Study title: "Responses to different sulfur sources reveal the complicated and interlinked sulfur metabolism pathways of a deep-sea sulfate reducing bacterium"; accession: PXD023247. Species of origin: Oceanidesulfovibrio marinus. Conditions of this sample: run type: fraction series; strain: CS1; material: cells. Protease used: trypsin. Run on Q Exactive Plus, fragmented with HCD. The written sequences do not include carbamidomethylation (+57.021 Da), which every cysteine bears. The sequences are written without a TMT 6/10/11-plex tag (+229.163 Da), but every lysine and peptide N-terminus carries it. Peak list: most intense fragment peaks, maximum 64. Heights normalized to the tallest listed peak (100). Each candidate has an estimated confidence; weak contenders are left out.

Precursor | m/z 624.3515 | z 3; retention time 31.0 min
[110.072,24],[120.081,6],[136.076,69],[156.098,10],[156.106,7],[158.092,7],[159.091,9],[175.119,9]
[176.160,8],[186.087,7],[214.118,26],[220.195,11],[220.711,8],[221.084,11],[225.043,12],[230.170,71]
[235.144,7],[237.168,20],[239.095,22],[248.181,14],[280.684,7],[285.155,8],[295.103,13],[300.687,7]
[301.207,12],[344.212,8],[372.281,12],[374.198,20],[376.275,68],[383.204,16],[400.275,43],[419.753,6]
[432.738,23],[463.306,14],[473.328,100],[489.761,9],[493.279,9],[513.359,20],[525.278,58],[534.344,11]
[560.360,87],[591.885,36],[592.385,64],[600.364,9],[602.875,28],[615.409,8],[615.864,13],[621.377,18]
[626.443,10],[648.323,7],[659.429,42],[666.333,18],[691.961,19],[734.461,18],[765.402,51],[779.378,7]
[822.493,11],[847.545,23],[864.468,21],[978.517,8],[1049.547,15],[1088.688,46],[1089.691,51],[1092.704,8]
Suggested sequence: M(ox)STTVVNAYVSPK
Match probability: 0.99
Mods: oxidation on M1 | Matched intensity: 42% | Bonds covered: 9 of 12 | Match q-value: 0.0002 | Measured neutral mass: 1870.033 Da | Order taken from the database: M1-T4
Assignments: immonium Y (136.076) | cleaved tag (230.170) | y2 2+ (237.168) | y3 2+ (280.684) | int VNA (285.155) | y1 (376.275) | y2 (473.328) | y3 (560.360) | b4-H2O (648.323) | y4 (659.429) | b4 (666.333) | b5 (765.402) | y5 (822.493) | b6 (864.468) | b7 (978.517) | b8 (1049.547)